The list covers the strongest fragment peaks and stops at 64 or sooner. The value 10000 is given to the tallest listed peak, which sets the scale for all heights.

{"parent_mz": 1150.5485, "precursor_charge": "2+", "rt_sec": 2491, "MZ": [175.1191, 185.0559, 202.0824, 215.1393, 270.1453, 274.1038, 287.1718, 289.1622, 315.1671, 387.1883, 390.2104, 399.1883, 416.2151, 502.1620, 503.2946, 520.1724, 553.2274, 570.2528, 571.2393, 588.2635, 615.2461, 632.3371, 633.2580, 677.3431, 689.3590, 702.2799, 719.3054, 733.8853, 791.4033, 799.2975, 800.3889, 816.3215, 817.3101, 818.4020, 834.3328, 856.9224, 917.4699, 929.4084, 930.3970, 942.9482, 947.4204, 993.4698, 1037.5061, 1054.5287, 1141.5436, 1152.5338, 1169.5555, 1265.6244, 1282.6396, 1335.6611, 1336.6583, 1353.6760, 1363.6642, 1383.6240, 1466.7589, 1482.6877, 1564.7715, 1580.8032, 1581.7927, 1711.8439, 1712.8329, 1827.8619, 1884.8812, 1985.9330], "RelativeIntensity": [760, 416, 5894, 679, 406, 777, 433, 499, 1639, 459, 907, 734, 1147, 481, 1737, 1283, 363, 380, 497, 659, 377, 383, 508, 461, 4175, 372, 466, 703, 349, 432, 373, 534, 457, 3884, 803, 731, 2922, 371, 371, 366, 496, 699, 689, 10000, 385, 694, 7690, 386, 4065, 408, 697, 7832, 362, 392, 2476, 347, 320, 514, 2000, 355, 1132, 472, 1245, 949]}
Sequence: SNITGDMN[Deamidated]IAIDHVEGELTNR
Certainty: 99%
Molecular formula: C94H154N28O37S | Precursor mass error: +3.2 ppm | Matched intensity: 94% | Backbone bonds with an ion: 19 of 20 | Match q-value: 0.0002 | Neutral mass: 2299.082 Da | Order not shown by the fragments: S1-N2
Matched peaks:
175.12 → y1
289.16 → y2
390.21 → y3
503.29 → y4
632.34 → y5
689.36 → y6
818.40 → y7
917.47 → y8
1054.53 → y9
1169.56 → y10
1282.64 → y11
1353.68 → y12
677.34 → y12++
1466.76 → y13
733.89 → y13++
1581.79 → y14
791.40 → y14++
1712.83 → y15
856.92 → y15++
1827.86 → y16
1884.88 → y17
942.95 → y17++
1985.93 → y18
993.47 → y18++
202.08 → b2
315.17 → b3
416.22 → b4
588.26 → b6
719.31 → b7
834.33 → b8
947.42 → b9
1383.62 → b13
1482.69 → b14
800.39 → y7-H2O
1037.51 → y9-NH3
1152.53 → y10-NH3
1265.62 → y11-NH3
1335.66 → y12-H2O
1336.66 → y12-NH3
1564.77 → y14-NH3
185.06 → b2-NH3
399.19 → b4-NH3
570.25 → b6-H2O
571.24 → b6-NH3
702.28 → b7-NH3
816.32 → b8-H2O
817.31 → b8-NH3
929.41 → b9-H2O
930.40 → b9-NH3
287.17 → a3
1141.54 → prec-H2O++
215.14 → IT internal
274.10 → TGD internal
387.19 → ITGD internal

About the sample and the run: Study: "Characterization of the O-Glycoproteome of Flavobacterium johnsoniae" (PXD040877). The specimen is from Flavobacterium johnsoniae UW101. Experimental condition: strain: UW101; extract: SDS-PAGE gel bands, trypsin digest. Protein digestion was performed with trypsin. Measured on Orbitrap Fusion Lumos.